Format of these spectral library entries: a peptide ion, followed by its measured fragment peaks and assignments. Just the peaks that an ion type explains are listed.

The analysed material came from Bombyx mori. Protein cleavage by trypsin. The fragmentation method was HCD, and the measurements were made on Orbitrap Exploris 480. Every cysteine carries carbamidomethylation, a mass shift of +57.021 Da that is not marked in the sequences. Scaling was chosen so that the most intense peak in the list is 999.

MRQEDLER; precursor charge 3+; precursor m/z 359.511
157.110/26 = y1-H2O
158.093/112 = y1-NH3
175.119/999 = y1
271.122/62 = b2-NH3
286.153/43 = y2-H2O
287.136/26 = y2-NH3
288.149/63 = b2
304.162/147 = y2
416.209/33 = b3
417.248/182 = y3
464.238/25 = y7-H2O++
464.729/38 = y7-NH3++
473.241/80 = y7++
529.235/31 = int. RQED
532.274/166 = y4
545.249/22 = b4
660.279/54 = b5
Est. probability: 99%

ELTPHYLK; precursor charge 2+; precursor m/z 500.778
110.072/422 = immonium H
129.103/999 = y1-H2O
130.087/644 = y1-NH3
136.076/433 = immonium Y
147.113/634 = y1
207.126/72 = int. PH-CO
215.140/819 = a2
225.124/146 = b2-H2O
235.120/444 = int. PH
243.134/212 = b2
260.197/111 = y2
280.664/92 = y4++
301.130/184 = int. HY
326.172/123 = b3-H2O
329.190/257 = y5++
398.183/154 = int. PHY
423.263/241 = y3
511.267/103 = int. PHYL
560.320/318 = y4
657.374/537 = y5
723.348/89 = b6-H2O
758.421/185 = y6
Est. probability: 99%

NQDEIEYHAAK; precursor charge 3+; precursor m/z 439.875
147.113/999 = y1
215.114/249 = a2
218.151/295 = y2
226.083/274 = b2-NH3
289.188/419 = y3
295.160/279 = y5++
350.676/782 = y6-H2O++
359.681/243 = y6++
416.224/204 = y7++
426.247/421 = y4
471.739/419 = y8-H2O++
472.234/211 = y8-NH3++
589.312/528 = y5
718.353/723 = y6
831.439/204 = y7
Est. probability: 99%

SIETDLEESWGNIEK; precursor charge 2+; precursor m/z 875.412
159.092/42 = immonium W
173.129/999 = a2
201.124/396 = b2
213.087/67 = int. ET-H2O
215.139/38 = int. IE-CO
231.097/38 = int. ET
243.135/72 = int. IE
258.146/69 = y2-H2O
276.158/69 = y2
312.156/28 = b3-H2O
328.115/100 = int. ETD-H2O
330.168/141 = b3
346.126/106 = int. ETD
389.241/55 = y3
413.205/57 = b4-H2O
431.217/40 = b4
459.209/47 = int. IETD
503.285/69 = y4
528.232/66 = b5-H2O
546.242/60 = b5
560.307/216 = y5
746.386/153 = y6
833.418/209 = y7
944.448/47 = y8-H2O
962.460/219 = y8
1073.496/55 = y9-H2O
1091.504/302 = y9
1204.587/151 = y10
1319.615/152 = y11
1420.664/169 = y12
1531.690/41 = y13-H2O
1549.705/119 = y13
Est. probability: 99%